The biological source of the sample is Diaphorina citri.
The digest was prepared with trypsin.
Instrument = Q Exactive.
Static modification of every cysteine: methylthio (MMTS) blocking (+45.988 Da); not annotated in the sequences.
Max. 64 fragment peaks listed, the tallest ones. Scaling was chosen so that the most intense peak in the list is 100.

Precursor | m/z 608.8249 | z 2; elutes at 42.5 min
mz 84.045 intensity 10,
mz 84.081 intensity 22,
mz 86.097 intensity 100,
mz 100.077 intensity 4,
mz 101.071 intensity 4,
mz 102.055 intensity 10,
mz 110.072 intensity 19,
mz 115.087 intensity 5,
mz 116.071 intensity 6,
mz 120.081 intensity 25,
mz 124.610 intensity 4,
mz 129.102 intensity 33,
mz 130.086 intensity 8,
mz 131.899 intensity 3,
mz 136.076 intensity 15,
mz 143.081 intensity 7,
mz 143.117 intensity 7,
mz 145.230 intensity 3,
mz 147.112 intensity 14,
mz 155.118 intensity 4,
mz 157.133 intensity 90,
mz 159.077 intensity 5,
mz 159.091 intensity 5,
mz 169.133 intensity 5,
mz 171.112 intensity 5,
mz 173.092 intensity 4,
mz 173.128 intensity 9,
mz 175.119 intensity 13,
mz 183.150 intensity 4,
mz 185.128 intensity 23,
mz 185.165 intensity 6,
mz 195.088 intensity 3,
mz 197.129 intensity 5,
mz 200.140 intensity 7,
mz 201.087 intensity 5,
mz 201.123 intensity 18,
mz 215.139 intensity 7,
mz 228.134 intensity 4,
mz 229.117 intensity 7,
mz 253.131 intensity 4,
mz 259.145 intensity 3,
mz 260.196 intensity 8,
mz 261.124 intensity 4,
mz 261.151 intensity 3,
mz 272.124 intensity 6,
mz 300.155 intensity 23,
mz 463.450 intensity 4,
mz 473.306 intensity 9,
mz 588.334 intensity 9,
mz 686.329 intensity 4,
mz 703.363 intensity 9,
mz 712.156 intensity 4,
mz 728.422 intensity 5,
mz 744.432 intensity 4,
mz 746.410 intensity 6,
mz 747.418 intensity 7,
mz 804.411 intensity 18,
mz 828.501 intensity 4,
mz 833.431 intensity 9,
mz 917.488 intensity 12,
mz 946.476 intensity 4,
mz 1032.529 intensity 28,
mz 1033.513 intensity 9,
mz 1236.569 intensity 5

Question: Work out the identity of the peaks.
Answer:
ion	m/z
Imm-K-NH3	84.081
Imm-L/I	86.097
y1-H2O	129.102
y1-NH3	130.086
y1	147.112
a2	157.133
b2	185.128
int(LT-H2O)	197.129
int(ID-CO)	201.123
int(LT)	215.139
int(ID)	229.117
y2	260.196
b3	300.155
y5	473.306
y6	588.334
y7-NH3	686.329
y7	703.363
y8	804.411
y9	917.488
y10	1032.529

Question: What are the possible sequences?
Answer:
1) AIDLTDDGGVLK 99%

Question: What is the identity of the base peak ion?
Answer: Peak at m/z 86.097, assigned Imm-L/I: the immonium ion of leucine or isoleucine.